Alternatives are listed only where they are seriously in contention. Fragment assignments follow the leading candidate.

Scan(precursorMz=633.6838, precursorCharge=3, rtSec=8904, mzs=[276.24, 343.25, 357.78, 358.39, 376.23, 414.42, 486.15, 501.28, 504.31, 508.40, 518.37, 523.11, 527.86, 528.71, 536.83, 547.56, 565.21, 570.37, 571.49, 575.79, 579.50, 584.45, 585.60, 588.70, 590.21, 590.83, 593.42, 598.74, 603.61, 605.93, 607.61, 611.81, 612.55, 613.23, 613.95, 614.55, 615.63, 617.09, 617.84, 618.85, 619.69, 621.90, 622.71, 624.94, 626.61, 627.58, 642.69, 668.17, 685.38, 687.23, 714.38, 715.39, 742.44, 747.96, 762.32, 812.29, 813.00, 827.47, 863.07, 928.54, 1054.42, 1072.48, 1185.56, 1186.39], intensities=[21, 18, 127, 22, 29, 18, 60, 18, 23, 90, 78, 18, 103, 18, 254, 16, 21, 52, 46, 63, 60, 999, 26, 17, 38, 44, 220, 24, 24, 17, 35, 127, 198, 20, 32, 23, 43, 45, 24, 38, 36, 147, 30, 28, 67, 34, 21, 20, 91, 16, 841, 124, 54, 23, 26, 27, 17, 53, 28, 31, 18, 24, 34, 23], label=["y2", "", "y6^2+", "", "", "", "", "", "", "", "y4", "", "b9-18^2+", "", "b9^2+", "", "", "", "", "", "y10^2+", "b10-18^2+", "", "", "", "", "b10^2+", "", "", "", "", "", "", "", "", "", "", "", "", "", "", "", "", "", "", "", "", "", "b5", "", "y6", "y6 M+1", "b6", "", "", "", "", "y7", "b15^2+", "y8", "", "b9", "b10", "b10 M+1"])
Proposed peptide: (+229.16)-AAELAGNDTIPVEITR
P(correct): 99%
Mods: a TMT 6/10/11-plex tag on the N-terminus
Matched intensity: 64%
Measured neutral mass: 1898.030 Da
Order taken from the database: A1-A5, N7-D8, P11-V12, E13-I14

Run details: Proteolysis was carried out with trypsin. MS/MS on Orbitrap Fusion Lumos, fragmentation by CID. Fragments were measured at unit resolution, so match them within 0.5 m/z.